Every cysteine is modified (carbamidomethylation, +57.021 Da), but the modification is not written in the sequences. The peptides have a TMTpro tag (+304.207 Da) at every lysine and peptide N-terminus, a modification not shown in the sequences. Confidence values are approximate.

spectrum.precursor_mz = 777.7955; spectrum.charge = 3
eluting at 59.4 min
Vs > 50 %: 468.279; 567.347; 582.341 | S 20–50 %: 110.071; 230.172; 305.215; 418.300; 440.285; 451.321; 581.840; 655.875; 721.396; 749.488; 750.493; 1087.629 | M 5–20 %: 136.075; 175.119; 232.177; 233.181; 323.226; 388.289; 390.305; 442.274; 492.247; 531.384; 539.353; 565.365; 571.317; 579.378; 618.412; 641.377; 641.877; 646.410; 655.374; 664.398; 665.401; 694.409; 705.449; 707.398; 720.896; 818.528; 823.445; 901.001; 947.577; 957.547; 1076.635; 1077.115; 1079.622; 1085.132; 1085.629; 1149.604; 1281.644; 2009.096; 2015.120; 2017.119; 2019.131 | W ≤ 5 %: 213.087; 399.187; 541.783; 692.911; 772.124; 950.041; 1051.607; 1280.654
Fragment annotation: 451.321 [y1 +K]; 565.365 [y2 +N]; 694.409 [y3 +E]; 823.445 [y4 +E]; 692.911 [y6^2+ +Q(deam)K]; 901.001 [y10^2+]; 957.547 [y11^2+ +I]; 418.300 [b1 +I]; 531.384 [b2 +I]; 618.412 [b3 +S]; 705.449 [b4 +S]; 818.528 [b5 +I]; 947.577 [b6 +E]; 1076.635 [b7 +Q(deam)]; 390.305 [a1]; 772.124 [p-17^3+]; 305.215 [cleaved tag]
Interpretation: IISSIEQ(deam)KEENK
ID confidence: leaning
Runners-up: IISSIEQKEENK picked at isotope +1 - doubtful
The extra dalton could be deamidation or an isotope peak.
Protein's organism: Homo sapiens

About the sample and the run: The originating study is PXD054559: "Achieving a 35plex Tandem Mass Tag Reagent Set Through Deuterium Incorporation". Derived from Homo sapiens. Sample details: material: cells. Protease used: trypsin. The technique used to fragment the peptides was HCD.